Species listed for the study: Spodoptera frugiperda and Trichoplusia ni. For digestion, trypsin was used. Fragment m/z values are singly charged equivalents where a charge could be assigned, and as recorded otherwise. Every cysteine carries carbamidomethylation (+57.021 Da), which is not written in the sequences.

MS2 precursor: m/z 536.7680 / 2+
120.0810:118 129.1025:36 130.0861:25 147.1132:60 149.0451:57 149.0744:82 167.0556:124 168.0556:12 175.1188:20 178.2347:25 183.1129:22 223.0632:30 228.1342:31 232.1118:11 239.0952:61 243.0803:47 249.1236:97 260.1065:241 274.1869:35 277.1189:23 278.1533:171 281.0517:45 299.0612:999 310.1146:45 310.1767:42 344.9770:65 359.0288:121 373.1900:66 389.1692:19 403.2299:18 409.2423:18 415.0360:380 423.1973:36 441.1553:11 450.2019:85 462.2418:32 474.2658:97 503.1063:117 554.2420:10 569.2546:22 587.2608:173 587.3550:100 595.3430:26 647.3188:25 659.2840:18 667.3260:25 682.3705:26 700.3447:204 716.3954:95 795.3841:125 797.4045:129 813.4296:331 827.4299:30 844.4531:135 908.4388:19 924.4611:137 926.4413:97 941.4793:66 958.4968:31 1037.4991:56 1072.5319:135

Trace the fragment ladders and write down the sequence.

The precursor ion at m/z 536.7680 carries charge 2+, so its neutral mass is 1071.521 Da.

y series, C-terminal residue first, counted from water plus a proton (19.018):
y1 147.1132: +128.0954 = K
y2 278.1533: +131.0401 = M
y4 450.2019: +172.0486 = perhaps D + G (order unknown)
y5 587.2608: +137.0589 = H
y6 700.3447: +113.0839 = L/I
y7 813.4296: +113.0849 = L/I
y8 941.4793: +128.0497 = Q
The gap from the last y ion to the whole peptide (MH+) is 131.05, which corresponds to M

The b series is read from the N-terminus and starts from a proton (1.007):
b2 260.1065: +259.0992 = perhaps C(+57.02) + V, or M + Q (order unknown)
b3 373.1900: +113.0835 = L/I
b? 795.3841: +422.1941 = a gap (residues unknown)
Taking water and the last b ion from MH+ leaves 259.13 = perhaps K + M (order unknown)

These steps get as far as MQLLH[172.0486]MK, leaving the gaps open. L stands for leucine or isoleucine, which have the same mass.

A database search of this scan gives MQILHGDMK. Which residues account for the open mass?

- GD: calculated 172.048, observed 172.0486
The whole peptide comes to 1071.521 Da, against 1071.521 measured.

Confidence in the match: confident, 99%
Peaks accounted for: 129.1025 [y1-H2O+]; 130.0861 [y1-NH3+]; 147.1132 [y1+]; 232.1118 [a2+]; 243.0803 [b2-NH3+]; 260.1065 [b2+]; 278.1533 [y2+]; 310.1146 [internal-HGD]; 373.1900 [b3+]; 423.1973 [internal-LHGD]; 441.1553 [internal-HGDM]; 450.2019 [y4+]; 462.2418 [y8-H2O++]; 569.2546 [y5-H2O+]; 587.2608 [y5+]; 700.3447 [y6+]; 795.3841 [b7+]; 813.4296 [y7+]; 924.4611 [y8-NH3+]; 941.4793 [y8+]; 1072.5319 [precursor+]